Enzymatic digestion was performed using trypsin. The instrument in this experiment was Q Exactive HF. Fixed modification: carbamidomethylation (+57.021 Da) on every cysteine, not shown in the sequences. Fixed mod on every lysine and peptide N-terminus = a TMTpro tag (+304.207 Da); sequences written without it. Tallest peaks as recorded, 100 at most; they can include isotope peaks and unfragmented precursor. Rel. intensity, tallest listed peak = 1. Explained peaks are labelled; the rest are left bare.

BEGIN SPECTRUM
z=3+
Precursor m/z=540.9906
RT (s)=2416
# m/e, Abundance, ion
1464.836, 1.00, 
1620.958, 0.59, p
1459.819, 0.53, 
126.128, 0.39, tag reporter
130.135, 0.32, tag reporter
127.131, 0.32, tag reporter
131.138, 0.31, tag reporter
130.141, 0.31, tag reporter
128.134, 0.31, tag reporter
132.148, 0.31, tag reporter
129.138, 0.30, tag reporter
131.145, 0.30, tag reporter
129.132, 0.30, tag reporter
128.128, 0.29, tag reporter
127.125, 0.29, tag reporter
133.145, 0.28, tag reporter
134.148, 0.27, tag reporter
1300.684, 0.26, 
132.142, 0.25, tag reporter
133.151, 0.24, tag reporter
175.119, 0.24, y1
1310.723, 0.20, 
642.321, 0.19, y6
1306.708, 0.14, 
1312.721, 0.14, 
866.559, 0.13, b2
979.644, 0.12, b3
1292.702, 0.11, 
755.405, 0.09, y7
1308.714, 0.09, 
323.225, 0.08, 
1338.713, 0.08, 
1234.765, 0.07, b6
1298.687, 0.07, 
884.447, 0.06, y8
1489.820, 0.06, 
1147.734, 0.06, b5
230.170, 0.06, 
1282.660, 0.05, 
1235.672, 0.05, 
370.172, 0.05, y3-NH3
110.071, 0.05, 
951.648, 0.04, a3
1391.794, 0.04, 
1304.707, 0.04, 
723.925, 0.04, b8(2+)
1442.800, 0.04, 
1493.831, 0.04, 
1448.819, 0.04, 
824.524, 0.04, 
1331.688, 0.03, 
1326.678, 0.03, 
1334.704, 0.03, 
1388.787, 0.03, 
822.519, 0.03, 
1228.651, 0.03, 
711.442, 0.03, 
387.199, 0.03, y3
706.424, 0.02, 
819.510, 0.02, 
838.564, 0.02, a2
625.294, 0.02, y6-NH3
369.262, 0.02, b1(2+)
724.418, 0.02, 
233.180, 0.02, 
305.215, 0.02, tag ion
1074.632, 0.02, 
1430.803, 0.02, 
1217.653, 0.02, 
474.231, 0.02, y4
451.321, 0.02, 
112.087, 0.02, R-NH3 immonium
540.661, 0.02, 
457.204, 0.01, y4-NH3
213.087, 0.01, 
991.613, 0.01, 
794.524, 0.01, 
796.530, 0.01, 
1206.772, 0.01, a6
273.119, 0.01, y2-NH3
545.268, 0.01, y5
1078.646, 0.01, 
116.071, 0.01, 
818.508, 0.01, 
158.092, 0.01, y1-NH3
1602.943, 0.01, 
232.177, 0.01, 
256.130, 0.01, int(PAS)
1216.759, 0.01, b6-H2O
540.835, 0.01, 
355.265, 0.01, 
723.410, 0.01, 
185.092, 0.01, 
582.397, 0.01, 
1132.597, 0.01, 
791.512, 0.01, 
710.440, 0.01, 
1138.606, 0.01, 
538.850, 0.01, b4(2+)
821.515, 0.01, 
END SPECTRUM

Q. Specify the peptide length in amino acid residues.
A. It contains 9 residues.

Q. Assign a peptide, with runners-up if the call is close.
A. KEIPASPDR [near certain, 99%]

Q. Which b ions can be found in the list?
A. b1, b2, b3, b4, b5, b6 and b8.